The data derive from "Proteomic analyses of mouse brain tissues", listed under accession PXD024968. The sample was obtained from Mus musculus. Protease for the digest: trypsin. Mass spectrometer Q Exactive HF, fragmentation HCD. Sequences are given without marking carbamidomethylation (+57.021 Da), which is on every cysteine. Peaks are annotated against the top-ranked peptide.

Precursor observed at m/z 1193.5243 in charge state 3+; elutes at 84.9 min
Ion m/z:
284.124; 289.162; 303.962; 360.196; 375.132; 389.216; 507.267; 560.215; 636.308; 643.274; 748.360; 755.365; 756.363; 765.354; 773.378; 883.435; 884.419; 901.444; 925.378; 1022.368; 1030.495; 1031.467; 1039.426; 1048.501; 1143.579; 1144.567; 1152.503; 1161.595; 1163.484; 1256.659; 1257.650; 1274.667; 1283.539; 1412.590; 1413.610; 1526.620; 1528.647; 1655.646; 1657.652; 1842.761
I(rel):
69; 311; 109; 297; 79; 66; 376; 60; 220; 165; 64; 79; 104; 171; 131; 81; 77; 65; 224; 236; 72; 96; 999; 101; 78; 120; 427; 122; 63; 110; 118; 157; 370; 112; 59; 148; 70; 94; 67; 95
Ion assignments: 1039.426: y8, 1152.503: y9, 507.267: y4, 1283.539: y10, 289.162: y2, 360.196: y3, 925.378: y7, 636.308: y5, 765.354: y6, 643.274: b6-NH3, 1274.667: b11, 1526.620: y12, 773.378: b7, 1161.595: b10, 1144.567: b10-NH3, 1257.650: b11-NH3, 1412.590: y11, 1256.659: b11-H2O, 756.363: b7-NH3, 1048.501: b9, 1031.467: b9-NH3, 1655.646: y13, 883.435: b8-H2O, 755.365: b7-H2O, 375.132: internal NEM, 1143.579: b10-H2O, 884.419: b8-NH3, 1030.495: b9-H2O, 284.124: internal GPE, 389.216: internal IQF, 901.444: b8
Possible peptides: {"QFTGPEIQFLLSCSEADENEMINCEEFANR": "99%"}
PTMs: only the fixed ones | Theoretical neutral mass: 3577.5436 Da | Precursor error: +2.1 ppm | Matched intensity: 87% | Cleavages seen: 17 of 29 | Measured neutral mass: 3577.551 Da | Residues whose order the peaks leave open: Q1-I7, S12-D17, N29-R30